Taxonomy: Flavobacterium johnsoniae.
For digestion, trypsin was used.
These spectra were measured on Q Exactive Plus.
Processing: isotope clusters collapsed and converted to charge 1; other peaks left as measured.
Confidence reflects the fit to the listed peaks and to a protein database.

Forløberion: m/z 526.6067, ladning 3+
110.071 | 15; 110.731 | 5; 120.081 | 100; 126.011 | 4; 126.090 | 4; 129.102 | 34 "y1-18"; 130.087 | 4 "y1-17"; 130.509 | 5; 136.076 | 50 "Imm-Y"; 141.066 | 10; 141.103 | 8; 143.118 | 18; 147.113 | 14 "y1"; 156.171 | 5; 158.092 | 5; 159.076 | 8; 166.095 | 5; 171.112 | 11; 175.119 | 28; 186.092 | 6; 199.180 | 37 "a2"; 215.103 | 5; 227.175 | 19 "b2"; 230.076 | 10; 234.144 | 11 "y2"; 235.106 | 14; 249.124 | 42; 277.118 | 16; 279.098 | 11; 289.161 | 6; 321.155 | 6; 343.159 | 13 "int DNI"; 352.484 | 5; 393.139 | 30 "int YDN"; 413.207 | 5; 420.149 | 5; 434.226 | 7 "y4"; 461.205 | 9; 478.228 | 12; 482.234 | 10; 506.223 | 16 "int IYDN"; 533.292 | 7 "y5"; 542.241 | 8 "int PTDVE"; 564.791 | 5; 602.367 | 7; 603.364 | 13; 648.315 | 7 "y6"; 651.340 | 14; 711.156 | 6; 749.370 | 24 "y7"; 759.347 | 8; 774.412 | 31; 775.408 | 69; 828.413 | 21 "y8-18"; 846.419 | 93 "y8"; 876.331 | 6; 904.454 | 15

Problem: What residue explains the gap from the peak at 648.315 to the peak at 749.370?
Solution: That is a gap of 101.055, so it matches threonine (T) (residue mass 101.048).

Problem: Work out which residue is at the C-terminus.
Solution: K, lysine.

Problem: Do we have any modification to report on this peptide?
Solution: No modifications to list.

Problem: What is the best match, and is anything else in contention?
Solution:
* IIYDNIPTDVEASK	secure, 99%

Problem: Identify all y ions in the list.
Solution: y1, y2, y4, y5, y6, y7 and y8.

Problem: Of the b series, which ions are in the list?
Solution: b2.